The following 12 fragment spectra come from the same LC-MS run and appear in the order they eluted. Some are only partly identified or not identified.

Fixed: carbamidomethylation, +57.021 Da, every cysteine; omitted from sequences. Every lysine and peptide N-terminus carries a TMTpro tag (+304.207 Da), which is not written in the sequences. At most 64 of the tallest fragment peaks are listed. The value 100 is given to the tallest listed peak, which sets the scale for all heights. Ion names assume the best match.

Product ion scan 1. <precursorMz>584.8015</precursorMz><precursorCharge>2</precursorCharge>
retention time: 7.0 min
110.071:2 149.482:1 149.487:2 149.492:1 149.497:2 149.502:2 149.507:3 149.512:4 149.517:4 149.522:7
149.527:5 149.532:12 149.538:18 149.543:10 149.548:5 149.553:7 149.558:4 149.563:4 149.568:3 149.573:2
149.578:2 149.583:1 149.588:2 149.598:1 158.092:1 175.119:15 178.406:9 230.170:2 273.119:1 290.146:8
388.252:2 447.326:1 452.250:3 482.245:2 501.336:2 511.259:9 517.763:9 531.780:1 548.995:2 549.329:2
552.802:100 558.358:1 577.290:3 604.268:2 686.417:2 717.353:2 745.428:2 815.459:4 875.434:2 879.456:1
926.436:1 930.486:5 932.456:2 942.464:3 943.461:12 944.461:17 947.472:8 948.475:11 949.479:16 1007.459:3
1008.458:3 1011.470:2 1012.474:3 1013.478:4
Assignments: 175.119 is y1, 290.146 is y2, 604.268 is y5, 717.353 is y6, 452.250 is b1, 879.456 is b5, 158.092 is y1-NH3, 273.119 is y2-NH3, 501.336 is b2-CH4SO, 558.358 is b3-CH4SO, 686.417 is b4-CH4SO, 815.459 is b5-CH4SO, 930.486 is b6-CH4SO, 552.802 is p-CH4SO++
Possible peptides:
1) M(+15.99)LGQEDR (confidence 60%)

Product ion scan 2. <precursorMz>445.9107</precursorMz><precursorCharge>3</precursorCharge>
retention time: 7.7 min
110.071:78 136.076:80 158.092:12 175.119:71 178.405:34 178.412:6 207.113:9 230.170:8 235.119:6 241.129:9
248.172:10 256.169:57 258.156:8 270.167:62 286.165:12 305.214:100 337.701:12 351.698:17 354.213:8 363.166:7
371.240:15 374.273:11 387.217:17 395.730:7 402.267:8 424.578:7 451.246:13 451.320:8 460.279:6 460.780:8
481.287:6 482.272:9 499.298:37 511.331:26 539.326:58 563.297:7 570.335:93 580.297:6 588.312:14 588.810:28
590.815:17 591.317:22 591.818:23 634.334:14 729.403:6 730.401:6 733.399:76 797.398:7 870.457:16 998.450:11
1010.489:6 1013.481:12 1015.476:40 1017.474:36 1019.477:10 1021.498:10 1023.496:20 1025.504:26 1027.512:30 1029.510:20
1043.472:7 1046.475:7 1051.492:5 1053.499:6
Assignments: 175.119 is y1, 563.297 is y4, 634.334 is y5, 797.398 is y6, 402.267 is b1, 539.326 is b2, 270.167 is b2++, 351.698 is b3++, 387.217 is b4++, 451.246 is b5++, 158.092 is y1-NH3, 258.156 is y2-CH4SO, 371.240 is y3-CH4SO, 499.298 is y4-CH4SO, 570.335 is y5-CH4SO, 733.399 is y6-CH4SO, 870.457 is y7-CH4SO, 374.273 is a1, 511.331 is a2, 424.578 is p-CH4SO+++, 363.166 is int(YAQ), 110.071 is imm H, 136.076 is imm Y, 305.214 is tag ion
Possible peptides:
1) PHYAQLM(+15.99)R (confidence 99%)
Calculated mass: 1334.7090 Da | Precursor mass error: +1.0 ppm | Intensity explained: 59%

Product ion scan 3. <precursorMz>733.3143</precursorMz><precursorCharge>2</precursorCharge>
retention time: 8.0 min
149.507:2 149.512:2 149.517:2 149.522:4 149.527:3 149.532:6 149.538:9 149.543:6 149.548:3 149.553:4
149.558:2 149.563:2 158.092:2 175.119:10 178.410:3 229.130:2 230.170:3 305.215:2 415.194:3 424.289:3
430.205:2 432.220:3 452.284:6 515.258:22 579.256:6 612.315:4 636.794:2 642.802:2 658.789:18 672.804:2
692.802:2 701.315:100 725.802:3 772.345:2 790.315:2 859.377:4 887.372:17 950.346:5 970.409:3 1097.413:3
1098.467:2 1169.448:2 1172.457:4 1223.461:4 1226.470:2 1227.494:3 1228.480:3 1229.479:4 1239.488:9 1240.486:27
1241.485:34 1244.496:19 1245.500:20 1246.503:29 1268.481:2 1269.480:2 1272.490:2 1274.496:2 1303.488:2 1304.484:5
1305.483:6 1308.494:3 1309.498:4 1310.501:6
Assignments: 175.119 is y1, 432.220 is y3, 579.256 is y4, 452.284 is b1, 612.315 is b2, 772.345 is b3, 887.372 is b4, 158.092 is y1-NH3, 415.194 is y3-NH3, 515.258 is y4-CH4SO, 790.315 is y6-CH4SO, 950.346 is y7-CH4SO, 970.409 is b5-CH4SO, 1098.467 is b6-CH4SO, 424.289 is a1, 859.377 is a4, 701.315 is p-CH4SO++, 305.215 is tag ion
Possible peptides:
1) FCCDM(+15.99)QER (confidence 85%)
Calculated mass: 1464.6120 Da | Precursor mass error: +1.4 ppm | Intensity explained: 41%

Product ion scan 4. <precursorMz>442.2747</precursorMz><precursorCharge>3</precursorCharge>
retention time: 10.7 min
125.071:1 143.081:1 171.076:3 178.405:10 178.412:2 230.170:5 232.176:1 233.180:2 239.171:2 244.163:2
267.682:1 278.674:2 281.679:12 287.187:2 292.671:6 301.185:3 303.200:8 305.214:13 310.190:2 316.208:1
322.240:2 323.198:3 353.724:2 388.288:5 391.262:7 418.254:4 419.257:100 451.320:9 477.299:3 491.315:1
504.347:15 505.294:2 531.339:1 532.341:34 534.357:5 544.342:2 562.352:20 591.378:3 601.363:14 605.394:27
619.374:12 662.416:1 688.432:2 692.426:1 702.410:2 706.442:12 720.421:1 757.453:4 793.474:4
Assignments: 451.320 is y1, 534.357 is y2, 267.682 is y2++, 605.394 is y3, 303.200 is y3++, 706.442 is y4, 353.724 is y4++, 793.474 is y5, 419.257 is b1, 532.341 is b2, 619.374 is b3, 720.421 is b4, 688.432 is y4-H2O, 601.363 is b3-H2O, 702.410 is b4-H2O, 391.262 is a1, 504.347 is a2, 591.378 is a3, 692.426 is a4, 305.214 is tag ion
Possible peptides:
1) NLSTAT(-18.01)K (confidence 90%)
Calculated mass: 1323.8007 Da | Precursor mass error: +1.1 ppm | Intensity explained: 72%

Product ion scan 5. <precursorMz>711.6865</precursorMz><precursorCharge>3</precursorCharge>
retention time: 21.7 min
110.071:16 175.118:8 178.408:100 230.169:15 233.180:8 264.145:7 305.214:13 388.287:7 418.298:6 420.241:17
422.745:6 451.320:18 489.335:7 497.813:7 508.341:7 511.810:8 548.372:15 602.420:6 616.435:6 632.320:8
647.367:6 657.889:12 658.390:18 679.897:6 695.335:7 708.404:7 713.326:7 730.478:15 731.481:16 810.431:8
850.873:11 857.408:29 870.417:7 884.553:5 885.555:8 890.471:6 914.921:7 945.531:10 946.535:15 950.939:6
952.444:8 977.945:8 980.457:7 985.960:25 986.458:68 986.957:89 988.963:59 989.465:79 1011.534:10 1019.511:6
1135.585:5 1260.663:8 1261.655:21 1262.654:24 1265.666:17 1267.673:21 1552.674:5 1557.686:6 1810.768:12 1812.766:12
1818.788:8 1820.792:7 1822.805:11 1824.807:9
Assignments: 451.320 is y1, 548.372 is y2, 708.404 is y3, 632.320 is y7++, 857.408 is y11++, 420.241 is b1, 870.417 is b5, 980.457 is b6-H2O, 305.214 is tag ion
Possible peptides:
1) DYTGEQLYECPK plus a sodium ion in place of a proton (+21.982 Da), site not determined (confidence 40%)

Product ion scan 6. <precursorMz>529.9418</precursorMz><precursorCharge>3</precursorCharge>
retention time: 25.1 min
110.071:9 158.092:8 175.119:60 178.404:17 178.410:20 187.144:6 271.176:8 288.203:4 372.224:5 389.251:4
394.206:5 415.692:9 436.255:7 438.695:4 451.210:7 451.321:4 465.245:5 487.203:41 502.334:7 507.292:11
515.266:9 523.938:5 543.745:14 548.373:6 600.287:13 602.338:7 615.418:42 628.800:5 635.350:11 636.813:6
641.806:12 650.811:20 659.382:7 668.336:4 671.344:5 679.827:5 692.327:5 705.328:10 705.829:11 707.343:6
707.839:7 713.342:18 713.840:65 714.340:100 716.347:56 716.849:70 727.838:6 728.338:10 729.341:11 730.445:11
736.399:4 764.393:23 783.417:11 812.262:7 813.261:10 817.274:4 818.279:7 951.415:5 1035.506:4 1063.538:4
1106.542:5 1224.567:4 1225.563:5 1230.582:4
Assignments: 175.119 is y1, 288.203 is y2, 389.251 is y3, 502.334 is y4, 615.418 is y5, 730.445 is y6, 465.245 is b1, 707.343 is b4, 158.092 is y1-NH3, 271.176 is y2-NH3, 372.224 is y3-NH3, 1035.506 is y9-NH3, 1106.542 is y10-NH3, 523.938 is p-H2O+++
Possible peptides:
1) CAGNEDIITLR + a sodium ion in place of a proton (+21.982 Da) (site open) (confidence 90%)

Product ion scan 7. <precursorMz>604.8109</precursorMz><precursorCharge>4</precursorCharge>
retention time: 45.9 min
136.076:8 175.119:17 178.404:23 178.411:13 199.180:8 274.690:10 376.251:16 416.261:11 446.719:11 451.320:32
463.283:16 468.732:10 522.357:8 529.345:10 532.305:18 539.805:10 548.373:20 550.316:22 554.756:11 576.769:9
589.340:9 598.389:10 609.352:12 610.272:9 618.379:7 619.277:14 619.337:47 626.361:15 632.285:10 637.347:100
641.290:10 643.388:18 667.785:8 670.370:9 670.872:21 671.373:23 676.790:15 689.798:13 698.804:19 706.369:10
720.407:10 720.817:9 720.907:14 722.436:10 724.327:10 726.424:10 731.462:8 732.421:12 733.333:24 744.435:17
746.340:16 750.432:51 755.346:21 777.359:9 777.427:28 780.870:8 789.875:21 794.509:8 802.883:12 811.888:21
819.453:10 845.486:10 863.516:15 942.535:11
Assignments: 175.119 is y1, 416.261 is y3, 529.345 is y4, 643.388 is y5, 744.435 is y6, 845.486 is y7, 942.535 is y8, 720.817 is y12++, 777.359 is y13++, 376.251 is b1, 463.283 is b2, 550.316 is b3, 637.347 is b4, 750.432 is b5, 863.516 is b6, 626.361 is y5-NH3, 726.424 is y6-H2O, 532.305 is b3-H2O, 619.337 is b4-H2O, 732.421 is b5-H2O, 609.352 is a4, 722.436 is a5
Possible peptides:
1) ASSSILIDESEPTTNIQIR and a calcium ion in place of two protons (+37.947 Da), position not fixed by the fragments (confidence 90%)

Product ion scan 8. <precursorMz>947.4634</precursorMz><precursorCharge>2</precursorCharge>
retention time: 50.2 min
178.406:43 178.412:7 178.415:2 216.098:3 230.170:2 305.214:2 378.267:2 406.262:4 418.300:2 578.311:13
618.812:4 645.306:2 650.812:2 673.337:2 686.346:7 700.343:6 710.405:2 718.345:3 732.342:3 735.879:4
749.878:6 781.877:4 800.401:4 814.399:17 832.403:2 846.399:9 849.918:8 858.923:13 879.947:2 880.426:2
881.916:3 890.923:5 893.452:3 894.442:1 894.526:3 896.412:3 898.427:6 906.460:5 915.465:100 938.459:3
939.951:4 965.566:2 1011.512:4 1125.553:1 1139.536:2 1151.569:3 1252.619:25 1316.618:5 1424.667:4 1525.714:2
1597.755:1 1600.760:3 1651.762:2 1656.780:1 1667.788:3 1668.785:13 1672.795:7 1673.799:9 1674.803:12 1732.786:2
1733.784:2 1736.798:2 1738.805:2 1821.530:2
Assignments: 898.427 is y8, 1011.512 is y9, 1316.618 is y12, 406.262 is b1, 578.311 is b3, 880.426 is y8-H2O, 1151.569 is y11-CH4SO, 1252.619 is y12-CH4SO, 1424.667 is b11-NH3, 378.267 is a1, 915.465 is p-CH4SO++, 938.459 is p-H2O++, 305.214 is tag ion
Possible peptides:
1) TGDTGM(+15.99)LPANYVEAI, carrying a sodium ion in place of a proton (+21.982 Da) at an undetermined site (confidence 40%)

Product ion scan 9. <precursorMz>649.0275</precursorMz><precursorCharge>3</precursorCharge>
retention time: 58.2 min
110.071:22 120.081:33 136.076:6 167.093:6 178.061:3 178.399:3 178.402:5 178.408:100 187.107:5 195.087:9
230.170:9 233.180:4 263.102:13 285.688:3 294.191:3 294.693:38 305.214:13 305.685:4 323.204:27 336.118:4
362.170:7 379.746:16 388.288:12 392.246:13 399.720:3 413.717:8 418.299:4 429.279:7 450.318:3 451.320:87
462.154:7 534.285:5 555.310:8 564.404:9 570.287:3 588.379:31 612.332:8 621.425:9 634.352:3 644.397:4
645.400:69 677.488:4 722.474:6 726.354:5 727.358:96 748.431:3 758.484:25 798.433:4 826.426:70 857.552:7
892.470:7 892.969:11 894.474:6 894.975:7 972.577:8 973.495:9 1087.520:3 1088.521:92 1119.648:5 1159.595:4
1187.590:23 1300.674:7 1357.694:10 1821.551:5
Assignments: 451.320 is y1, 588.379 is y2, 294.693 is y2++, 645.400 is y3, 323.204 is y3++, 758.484 is y4, 379.746 is y4++, 857.552 is y5, 429.279 is y5++, 972.577 is y6, 1119.648 is y7, 392.246 is b1, 555.310 is b2, 612.332 is b3, 727.358 is b4, 826.426 is b5, 973.495 is b6, 1088.521 is b7, 1187.590 is b8, 1300.674 is b9, 1357.694 is b10, 798.433 is a5, 1159.595 is a8, 167.093 is int(GH-CO), 195.087 is int(GH), 263.102 is int(FD), 336.118 is int(YGD), 362.170 is int(DVF), 110.071 is imm H, 120.081 is imm F, 136.076 is imm Y, 305.214 is tag ion
Possible peptides:
1) SYGDVFDVLGHK (confidence 99%)
Calculated mass: 1944.0602 Da | Precursor mass error: +0.2 ppm | Intensity explained: 75%

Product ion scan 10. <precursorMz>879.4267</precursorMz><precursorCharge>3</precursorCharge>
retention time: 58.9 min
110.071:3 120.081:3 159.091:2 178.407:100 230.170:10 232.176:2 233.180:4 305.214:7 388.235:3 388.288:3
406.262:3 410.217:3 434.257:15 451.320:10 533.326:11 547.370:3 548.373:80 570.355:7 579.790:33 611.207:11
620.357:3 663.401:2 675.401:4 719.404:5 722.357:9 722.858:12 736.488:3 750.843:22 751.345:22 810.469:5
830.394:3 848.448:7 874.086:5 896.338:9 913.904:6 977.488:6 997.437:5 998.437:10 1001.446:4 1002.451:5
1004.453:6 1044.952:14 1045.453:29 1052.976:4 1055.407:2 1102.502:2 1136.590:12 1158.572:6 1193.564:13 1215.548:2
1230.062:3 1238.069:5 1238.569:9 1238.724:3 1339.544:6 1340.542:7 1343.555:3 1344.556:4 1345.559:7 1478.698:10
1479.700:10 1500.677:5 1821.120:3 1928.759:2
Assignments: 451.320 is y1, 548.373 is y2, 663.401 is y3, 810.469 is y4, 1136.590 is y7, 722.357 is y10++, 830.394 is y12++, 434.257 is b1, 533.326 is b2, 719.404 is b3, 848.448 is b4, 977.488 is b5, 1193.564 is b7, 1500.677 is b10, 406.262 is a1, 120.081 is imm F, 159.091 is imm W, 305.214 is tag ion, 722.858 is y10++ isotope
Possible peptides:
1) EVWEETDGLDPNDFDPK, carrying a sodium ion in place of a proton (+21.982 Da) at an undetermined site (confidence 90%)

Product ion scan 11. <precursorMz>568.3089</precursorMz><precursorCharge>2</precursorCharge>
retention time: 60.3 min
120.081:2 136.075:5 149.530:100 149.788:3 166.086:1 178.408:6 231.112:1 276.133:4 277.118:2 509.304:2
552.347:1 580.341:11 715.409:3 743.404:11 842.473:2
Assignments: 166.086 is y1, 509.304 is b2, 580.341 is b3, 743.404 is b4, 842.473 is b5, 276.133 is y2-H2O, 277.118 is y2-NH3, 552.347 is a3, 715.409 is a4, 120.081 is imm F, 136.075 is imm Y
Possible peptides:
1) GFAYVQF (confidence 99%)
Calculated mass: 1134.6034 Da | Precursor mass error: -0.2 ppm | Intensity explained: 29%

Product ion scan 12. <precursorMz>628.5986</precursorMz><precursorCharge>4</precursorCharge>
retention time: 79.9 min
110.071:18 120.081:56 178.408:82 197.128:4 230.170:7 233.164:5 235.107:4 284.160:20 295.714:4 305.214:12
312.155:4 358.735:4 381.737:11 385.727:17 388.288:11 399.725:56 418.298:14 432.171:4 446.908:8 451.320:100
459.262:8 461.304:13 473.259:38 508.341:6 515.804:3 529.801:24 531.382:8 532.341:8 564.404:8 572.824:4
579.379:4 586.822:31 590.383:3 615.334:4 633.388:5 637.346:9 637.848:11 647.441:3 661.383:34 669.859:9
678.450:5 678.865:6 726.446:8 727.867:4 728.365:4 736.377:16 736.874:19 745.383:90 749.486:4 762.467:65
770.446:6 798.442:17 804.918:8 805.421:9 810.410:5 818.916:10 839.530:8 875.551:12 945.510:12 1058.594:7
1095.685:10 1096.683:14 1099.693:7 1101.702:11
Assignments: 451.320 is y1, 564.404 is y2, 647.441 is y3, 762.467 is y4, 381.737 is y4++, 875.551 is y5, 418.298 is b1, 532.341 is b2, 661.383 is b3, 798.442 is b4, 399.725 is b4++, 945.510 is b5, 473.259 is b5++, 1058.594 is b6, 529.801 is b6++, 586.822 is b7++, 637.346 is b8++, 745.383 is b10++, 818.916 is b11++, 678.865 is b9-H2O++, 736.377 is b10-H2O++, 736.874 is b10-NH3++, 810.410 is b11-NH3++, 633.388 is a3, 770.446 is a4, 197.128 is int(T(-18.01)I), 312.155 is int(LDT(-18.01)), 432.171 is int(NTTD), 110.071 is imm H, 120.081 is imm F, 305.214 is tag ion, 637.848 is b8++ isotope
Possible peptides:
1) LNEHFLNTTDFLDT(-18.01)IK (confidence 75%)
2) LNEHFLNTTDFLD(-18.01)TIK (confidence 15%)

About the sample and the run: Source species: Homo sapiens. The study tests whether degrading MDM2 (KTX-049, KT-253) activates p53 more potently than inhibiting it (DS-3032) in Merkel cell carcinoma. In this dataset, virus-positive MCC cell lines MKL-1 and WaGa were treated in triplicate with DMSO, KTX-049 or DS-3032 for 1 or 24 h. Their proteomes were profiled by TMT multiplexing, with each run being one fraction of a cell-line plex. Cleaved with trypsin. Fragment spectra were generated by HCD and measured on Orbitrap Fusion Lumos.